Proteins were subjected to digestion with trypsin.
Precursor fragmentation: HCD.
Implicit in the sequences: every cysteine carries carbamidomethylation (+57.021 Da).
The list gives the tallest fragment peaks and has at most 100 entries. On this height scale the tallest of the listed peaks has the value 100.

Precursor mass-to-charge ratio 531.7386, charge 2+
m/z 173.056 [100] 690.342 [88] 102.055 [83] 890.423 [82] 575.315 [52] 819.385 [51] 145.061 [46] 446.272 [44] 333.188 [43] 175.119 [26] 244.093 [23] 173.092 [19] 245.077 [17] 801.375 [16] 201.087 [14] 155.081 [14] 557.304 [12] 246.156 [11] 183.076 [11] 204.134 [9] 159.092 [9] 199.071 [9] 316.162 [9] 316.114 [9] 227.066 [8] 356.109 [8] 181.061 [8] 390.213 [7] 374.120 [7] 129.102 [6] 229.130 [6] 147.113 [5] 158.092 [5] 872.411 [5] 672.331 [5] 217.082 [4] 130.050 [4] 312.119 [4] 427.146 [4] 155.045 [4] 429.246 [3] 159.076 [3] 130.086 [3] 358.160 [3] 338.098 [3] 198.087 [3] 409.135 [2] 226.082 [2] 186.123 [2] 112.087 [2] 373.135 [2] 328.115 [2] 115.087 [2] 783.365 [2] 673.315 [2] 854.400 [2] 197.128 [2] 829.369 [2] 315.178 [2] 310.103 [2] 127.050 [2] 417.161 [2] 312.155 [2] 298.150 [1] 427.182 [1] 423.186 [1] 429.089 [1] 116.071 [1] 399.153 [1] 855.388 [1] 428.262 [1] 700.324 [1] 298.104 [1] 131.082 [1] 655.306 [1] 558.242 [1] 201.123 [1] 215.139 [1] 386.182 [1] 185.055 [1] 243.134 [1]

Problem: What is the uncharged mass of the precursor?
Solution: That works out to 1061.463 Da: (m/z − 1.00728) × 2.

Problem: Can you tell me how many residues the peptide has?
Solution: Residue count: 9.

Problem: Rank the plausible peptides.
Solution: [Carbamyl]-EAEDELSAR
Certainty: 0.99

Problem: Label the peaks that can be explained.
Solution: 173.056: b1+, 690.342: y6+, 102.055: imm E, 890.423: y8+, 575.315: y5+, 819.385: y7+, 145.061: a1+, 446.272: y4+, 333.188: y3+, 175.119: y1+, 244.093: b2+, 173.092: internal AE-CO, 245.077: internal ED, 801.375: y7-H2O+, 201.087: internal AE, 557.304: y5-H2O+, 246.156: y2+, 183.076: internal AE-H2O, 316.162: y3-NH3+, 316.114: internal AED, 227.066: internal ED-H2O, 356.109: internal EDE-H2O, 374.120: internal EDE, 229.130: y2-NH3+, 158.092: y1-NH3+, 872.411: y8-H2O+, 672.331: y6-H2O+, 217.082: internal ED-CO, 429.246: y4-NH3+, 159.076: internal SA, 358.160: internal DEL, 226.082: b2-H2O+, 112.087: imm R-NH3, 373.135: b3+, 673.315: y6-NH3+, 315.178: y3-H2O+, 428.262: y4-H2O+, 298.104: internal AED-H2O, 131.082: internal SA-CO, 201.123: internal LS, 215.139: internal EL-CO, 243.134: internal EL

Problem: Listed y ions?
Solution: y1, y2, y3, y4, y5, y6, y7 and y8.

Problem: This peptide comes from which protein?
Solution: Lon protease homolog, mitochondrial (LONP1, P36776), residues 245 to 253.

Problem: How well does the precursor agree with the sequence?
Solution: The m/z should be 531.7385 in theory, so the error is +0.1 ppm.